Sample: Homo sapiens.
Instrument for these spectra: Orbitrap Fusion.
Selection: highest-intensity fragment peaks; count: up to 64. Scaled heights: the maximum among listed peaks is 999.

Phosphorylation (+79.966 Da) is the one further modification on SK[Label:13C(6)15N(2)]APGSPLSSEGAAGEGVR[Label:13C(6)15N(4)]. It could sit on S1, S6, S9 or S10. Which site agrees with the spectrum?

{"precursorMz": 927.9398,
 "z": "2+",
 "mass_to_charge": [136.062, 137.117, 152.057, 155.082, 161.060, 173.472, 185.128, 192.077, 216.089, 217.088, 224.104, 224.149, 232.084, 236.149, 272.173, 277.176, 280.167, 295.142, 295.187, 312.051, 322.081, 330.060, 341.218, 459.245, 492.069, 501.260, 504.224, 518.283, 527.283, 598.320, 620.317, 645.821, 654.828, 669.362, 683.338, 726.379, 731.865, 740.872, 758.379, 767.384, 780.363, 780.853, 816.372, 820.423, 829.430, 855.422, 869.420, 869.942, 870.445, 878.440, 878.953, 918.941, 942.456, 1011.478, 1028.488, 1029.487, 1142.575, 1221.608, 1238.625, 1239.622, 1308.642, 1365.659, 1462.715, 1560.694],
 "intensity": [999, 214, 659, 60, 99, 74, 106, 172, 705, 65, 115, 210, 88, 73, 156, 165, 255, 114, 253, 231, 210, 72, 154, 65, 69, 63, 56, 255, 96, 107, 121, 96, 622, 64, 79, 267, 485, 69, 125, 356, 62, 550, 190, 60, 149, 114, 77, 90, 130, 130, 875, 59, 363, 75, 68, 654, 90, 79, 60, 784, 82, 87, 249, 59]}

site: S6 | peptide: SK[Label:13C(6)15N(2)]APGS[Phospho]PLSSEGAAGEGVR[Label:13C(6)15N(4)]. Looking at y13++ at 620.317, y11 at 1029.487 and y13 at 1239.622, the match is with S6, not with S9. A fit to y10 at 942.456, y11 at 1029.487 and y13 at 1239.622 is obtained with S6 and not with S10. The signal assigned to b2 at 224.149, b3 at 295.187 and y16++ at 780.853 is compatible with S6 and not with S1.

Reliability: secure, 99%
Peaks accounted for: parent-H3PO4++ at 878.953 | y13 at 1239.622 | y11 at 1029.487 | y14-H3PO4++ at 654.828 | y16++ at 780.853 | y16-H3PO4++ at 731.865 | y10 at 942.456 | y17-H3PO4++ at 767.384 | y8 at 726.379 | b6-H3PO4 at 518.283 | b3 at 295.187 | y16-H3PO4 at 1462.715 | int PGS[Phospho] at 322.081 | b2 at 224.149 | y17++ at 816.372 | b3-H2O at 277.176 | y3 at 341.218 | y13++ at 620.317 | y9 at 855.422 | y6 at 598.320 | y1 at 185.128 | y5 at 527.283 | y12 at 1142.575 | y15-H3PO4 at 1365.659 | y14-H3PO4 at 1308.642 | y15-H3PO4++ at 683.338 | y13-H2O at 1221.608 | y11-H2O at 1011.478 | y7 at 669.362 | int PG at 155.082 | parent-H2O++ at 918.941 | y16 at 1560.694